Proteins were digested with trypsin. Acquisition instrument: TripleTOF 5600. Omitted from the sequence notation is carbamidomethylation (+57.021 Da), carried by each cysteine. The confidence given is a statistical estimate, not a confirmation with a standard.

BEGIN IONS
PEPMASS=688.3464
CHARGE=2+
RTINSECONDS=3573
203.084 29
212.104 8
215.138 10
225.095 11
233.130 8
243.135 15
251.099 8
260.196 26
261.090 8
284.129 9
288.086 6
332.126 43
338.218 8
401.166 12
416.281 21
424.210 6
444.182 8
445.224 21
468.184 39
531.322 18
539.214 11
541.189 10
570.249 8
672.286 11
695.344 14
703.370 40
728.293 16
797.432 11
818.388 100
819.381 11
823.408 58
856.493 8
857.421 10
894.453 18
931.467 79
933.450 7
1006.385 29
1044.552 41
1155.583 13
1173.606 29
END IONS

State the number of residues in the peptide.
It contains 13 residues.

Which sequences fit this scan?
1. AMELLDGDDGVLK, very high, 99%

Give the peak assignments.
203.084  b_2
215.138  int EL-28
243.135  int EL
260.196  y_2
261.090  int ME
332.126  b_3
401.166  int LDGD
416.281  y_4
531.322  y_5
703.370  y_7
818.388  y_8
931.467  y_9
1044.552  y_10
1155.583  y_11-18
1173.606  y_11

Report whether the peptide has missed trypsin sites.
There are none.

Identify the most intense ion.
m/z 818.388 = y_8; the last 8 residues (DGDDGVLK), charge 1+.

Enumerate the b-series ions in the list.
b2 and b3.

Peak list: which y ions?
y2, y4, y5, y7, y8, y9, y10 and y11.